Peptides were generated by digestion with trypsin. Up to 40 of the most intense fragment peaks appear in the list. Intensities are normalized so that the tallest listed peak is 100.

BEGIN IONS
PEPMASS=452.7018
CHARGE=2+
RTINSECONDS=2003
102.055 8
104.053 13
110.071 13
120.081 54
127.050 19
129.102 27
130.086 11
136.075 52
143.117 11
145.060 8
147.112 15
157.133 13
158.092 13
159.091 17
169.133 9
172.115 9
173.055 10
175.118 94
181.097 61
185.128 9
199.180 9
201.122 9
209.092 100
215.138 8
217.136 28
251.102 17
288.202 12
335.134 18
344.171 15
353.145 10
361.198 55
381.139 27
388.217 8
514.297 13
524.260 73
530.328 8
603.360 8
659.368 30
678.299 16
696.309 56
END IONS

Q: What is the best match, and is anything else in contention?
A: [Gln->pyro-Glu]-QPGDYWR
Reliability: probable, 95%

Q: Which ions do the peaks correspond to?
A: 136.075 = immonium Y | 145.060 = GD-CO internal | 158.092 = y1-NH3 | 159.091 = immonium W | 173.055 = GD internal | 175.118 = y1 | 181.097 = a2 | 209.092 = b2 | 344.171 = y2-NH3 | 353.145 = a4 | 361.198 = y2 | 381.139 = b4 | 524.260 = y3 | 678.299 = y5-H2O | 696.309 = y5

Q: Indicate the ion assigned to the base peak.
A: mz=209.092; ion=b2; description=the first 2 residues (QP), charge 1+